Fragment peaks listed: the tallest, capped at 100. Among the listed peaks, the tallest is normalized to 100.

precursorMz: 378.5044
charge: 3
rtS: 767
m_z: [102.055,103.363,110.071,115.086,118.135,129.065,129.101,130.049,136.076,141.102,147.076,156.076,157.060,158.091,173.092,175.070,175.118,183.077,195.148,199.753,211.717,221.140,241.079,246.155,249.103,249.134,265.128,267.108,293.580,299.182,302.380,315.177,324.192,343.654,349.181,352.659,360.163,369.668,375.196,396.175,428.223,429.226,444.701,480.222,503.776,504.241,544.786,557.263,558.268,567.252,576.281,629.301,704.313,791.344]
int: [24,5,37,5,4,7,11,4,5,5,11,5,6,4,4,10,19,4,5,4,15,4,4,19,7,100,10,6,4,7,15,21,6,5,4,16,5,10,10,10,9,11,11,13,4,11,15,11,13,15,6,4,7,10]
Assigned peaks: 175.12 (y1), 349.18 (y3), 480.22 (y4), 704.31 (y6), 352.66 (y6 2+), 791.34 (y7), 396.18 (y7 2+), 444.70 (y8 2+), 175.07 (b2), 567.25 (b6), 158.09 (y1-NH3), 343.65 (y6-H2O 2+), 157.06 (b2-H2O), 147.08 (a2), 110.07 (imm. H)
Proposed peptides:
1. SSAPSHSMSSR (near certain, 99%)
Modifications: none
Formula: C43H72N16O18S
Mass error: -1.5 ppm
Matched intensity: 30%
Bonds covered: 8 of 10
Order not shown by the fragments: none

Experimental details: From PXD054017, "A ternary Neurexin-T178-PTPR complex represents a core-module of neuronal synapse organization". Species in the dataset: Mus musculus and Rattus norvegicus. Experimental condition: material: brain membrane fraction; treatment: none (input membranes); method: Q Exactive HF-X, HCD top25. Peptides were generated by digestion with trypsin. Peptides were fragmented with HCD.